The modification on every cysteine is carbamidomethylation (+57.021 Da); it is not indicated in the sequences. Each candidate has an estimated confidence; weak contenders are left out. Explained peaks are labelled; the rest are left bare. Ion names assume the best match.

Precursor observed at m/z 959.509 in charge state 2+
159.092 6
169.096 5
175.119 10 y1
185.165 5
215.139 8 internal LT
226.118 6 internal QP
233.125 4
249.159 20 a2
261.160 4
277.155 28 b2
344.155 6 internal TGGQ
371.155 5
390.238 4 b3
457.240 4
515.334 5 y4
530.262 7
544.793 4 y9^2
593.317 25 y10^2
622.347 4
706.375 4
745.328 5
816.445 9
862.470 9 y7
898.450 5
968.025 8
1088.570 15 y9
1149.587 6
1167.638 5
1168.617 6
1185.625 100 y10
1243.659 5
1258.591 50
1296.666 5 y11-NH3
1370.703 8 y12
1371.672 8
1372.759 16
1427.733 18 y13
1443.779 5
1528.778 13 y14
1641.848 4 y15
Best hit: YLLTGGQPPEAFEQVIR
Match probability: 99%
Mods: none | Elemental formula: C88H136N22O26 | Theoretical neutral mass: 1916.9996 Da | Matched intensity: 62% | Bonds covered: 9 of 16 | Organism: Cupriavidus metallidurans | Neutral mass: 1917.003 Da | Order not fixed by the main ion series: Y1-L2, G6-Q7, P9-E10, A11-E13, Q14-I16

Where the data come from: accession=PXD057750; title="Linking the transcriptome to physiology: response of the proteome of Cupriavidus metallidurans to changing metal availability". Source organism: Cupriavidus metallidurans CH34. Recorded for this sample: medium: Tris-buffered mineral salt medium with sodium gluconate. Digestion was done with trypsin. Spectra from Orbitrap Exploris 480, fragmentation method HCD.